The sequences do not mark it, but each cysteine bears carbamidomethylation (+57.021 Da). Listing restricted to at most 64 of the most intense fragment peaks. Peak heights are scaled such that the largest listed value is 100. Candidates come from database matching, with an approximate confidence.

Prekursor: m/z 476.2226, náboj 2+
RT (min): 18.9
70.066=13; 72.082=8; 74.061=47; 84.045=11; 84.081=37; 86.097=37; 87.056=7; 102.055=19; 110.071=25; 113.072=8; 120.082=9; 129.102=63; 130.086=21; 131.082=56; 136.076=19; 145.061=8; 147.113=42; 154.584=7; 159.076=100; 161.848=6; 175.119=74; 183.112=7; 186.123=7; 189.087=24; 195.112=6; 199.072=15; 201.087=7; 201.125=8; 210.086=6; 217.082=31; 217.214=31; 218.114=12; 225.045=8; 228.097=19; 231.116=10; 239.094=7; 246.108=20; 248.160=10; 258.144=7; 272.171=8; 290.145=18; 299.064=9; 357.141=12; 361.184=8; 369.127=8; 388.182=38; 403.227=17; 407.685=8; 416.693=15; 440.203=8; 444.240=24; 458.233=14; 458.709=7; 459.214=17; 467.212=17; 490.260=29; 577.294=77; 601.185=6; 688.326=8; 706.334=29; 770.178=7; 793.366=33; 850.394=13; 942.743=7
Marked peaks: 175.119 [y1] | 290.145 [y2] | 403.227 [y3] | 490.260 [y4] | 577.294 [y5] | 706.334 [y6] | 793.366 [y7] | 850.394 [y8] | 159.076 [b2] | 246.108 [b3] | 688.326 [y6-H2O] | 388.182 [y7-H2O 2+] | 416.693 [y8-H2O 2+] | 228.097 [b3-H2O] | 357.141 [b4-H2O] | 74.061 [a1] | 131.082 [a2] | 218.114 [a3] | 467.212 [precursor-H2O 2+] | 145.061 [internal GS] | 183.112 [internal SI-H2O] | 189.087 [internal SE-CO] | 199.072 [internal SE-H2O] | 201.125 [internal SI] | 217.082 [internal SE] | 84.045 [immonium E-H2O] | 86.097 [immonium L/I] | 102.055 [immonium E]
Suggested sequence: TGSESSIDR, probability 99%
Modifications: none
Precursor mass error: +0.2 ppm
Intensity explained: 62%
Species: Mus musculus
Measured neutral mass: 950.431 Da
Order not shown by the fragments: none

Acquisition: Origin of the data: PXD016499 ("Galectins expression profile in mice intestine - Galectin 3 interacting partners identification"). Taxon: Mus musculus. Recorded for this sample: strain: C57BL/6; material: jejunum enterocytes. The proteins had been digested by trypsin. Peptides were fragmented with HCD.